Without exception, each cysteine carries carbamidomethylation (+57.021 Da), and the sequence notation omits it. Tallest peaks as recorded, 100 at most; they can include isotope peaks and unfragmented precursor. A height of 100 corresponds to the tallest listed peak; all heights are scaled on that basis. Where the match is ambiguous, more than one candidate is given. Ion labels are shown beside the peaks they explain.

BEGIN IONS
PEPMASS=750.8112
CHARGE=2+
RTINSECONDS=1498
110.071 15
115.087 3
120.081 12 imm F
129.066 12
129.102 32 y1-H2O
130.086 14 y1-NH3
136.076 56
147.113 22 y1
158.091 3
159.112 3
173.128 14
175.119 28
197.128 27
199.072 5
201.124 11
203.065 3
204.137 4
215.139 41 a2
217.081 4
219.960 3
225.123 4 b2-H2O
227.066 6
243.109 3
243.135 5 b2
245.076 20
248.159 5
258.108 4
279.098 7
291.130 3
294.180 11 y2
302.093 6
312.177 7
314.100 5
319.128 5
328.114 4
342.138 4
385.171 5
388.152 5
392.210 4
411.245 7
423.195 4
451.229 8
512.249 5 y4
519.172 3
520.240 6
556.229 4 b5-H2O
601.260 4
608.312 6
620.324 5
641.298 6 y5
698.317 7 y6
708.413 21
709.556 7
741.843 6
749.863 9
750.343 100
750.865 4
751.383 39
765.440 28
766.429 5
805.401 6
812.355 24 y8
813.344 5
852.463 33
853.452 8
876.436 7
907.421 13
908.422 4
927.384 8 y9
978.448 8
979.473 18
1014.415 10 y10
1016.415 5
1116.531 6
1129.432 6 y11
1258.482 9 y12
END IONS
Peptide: EIEDSDGGGESMFK (confident)
Molecular formula: C61H93N15O27S
Monoisotopic mass: 1499.6086 Da
Explained intensity: 25%
Bonds covered: 10 of 13
Source protein: Microtubule-associated protein futsch isoform X1 (LOC409051, A0A7M7L2Y3)
Location: 5565-5578
Protein's organism: Apis mellifera
Measured neutral mass: 1499.608 Da
Order not fixed by the main ion series: E1-I2, S11-M12

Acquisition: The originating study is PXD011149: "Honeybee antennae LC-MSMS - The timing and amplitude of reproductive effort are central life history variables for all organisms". organism=Apis mellifera. Proteins were digested with trypsin. The peptides were measured on Q Exactive.